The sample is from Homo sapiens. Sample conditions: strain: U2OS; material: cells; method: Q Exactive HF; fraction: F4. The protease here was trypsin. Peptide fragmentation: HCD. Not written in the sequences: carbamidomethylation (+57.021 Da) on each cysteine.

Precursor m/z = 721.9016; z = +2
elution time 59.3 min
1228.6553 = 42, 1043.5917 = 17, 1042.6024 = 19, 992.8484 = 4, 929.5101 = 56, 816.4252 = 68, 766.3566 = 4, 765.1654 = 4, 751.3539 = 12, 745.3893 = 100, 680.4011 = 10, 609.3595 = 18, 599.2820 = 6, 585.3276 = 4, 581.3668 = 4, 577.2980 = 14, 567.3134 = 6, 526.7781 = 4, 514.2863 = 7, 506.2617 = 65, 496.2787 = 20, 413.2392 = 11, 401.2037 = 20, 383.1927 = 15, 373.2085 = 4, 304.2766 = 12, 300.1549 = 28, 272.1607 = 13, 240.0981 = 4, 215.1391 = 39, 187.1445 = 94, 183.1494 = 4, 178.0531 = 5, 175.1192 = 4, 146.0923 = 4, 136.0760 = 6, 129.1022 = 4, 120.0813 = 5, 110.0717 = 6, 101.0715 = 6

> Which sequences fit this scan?
1. TIGELLAPAAPFDK	0.99

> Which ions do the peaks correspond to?
120.0813 → immonium F
129.1022 → y1-H2O
187.1445 → a2
215.1391 → b2
272.1607 → b3
300.1549 → int IGE
373.2085 → a4
383.1927 → b4-H2O
401.2037 → b4
413.2392 → int IGEL
496.2787 → b5-H2O
506.2617 → y4
514.2863 → b5
577.2980 → y5
599.2820 → int PAAPFD
609.3595 → b6-H2O
680.4011 → b7-H2O
745.3893 → y7
816.4252 → y8
929.5101 → y9
1042.6024 → y10
1228.6553 → y12